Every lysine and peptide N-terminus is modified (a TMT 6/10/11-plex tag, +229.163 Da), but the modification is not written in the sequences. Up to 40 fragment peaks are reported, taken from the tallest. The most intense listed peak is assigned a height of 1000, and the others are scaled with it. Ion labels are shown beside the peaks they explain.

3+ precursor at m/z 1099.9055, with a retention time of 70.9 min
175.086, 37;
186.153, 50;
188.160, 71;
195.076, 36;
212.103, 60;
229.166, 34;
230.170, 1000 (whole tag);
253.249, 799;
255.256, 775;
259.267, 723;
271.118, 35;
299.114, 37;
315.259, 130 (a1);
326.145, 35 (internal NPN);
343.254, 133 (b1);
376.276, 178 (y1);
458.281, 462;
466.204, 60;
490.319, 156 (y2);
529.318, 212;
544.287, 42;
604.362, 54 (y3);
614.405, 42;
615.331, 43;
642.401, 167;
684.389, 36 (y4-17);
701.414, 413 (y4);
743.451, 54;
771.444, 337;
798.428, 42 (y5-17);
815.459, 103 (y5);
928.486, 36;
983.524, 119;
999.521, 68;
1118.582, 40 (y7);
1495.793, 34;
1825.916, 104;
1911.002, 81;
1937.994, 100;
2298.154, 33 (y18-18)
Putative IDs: {"LNALEPDNRIESEGGLIETW[Oxidation]NPNNK": 0.40}

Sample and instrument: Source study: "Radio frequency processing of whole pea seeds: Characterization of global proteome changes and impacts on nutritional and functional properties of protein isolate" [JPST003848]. The sample analysed here came from Lathyrus oleraceus subsp. oleraceus. The sample: material: seed protein isolate. Proteins were digested with trypsin. Measurements were performed with Q Exactive as the instrument.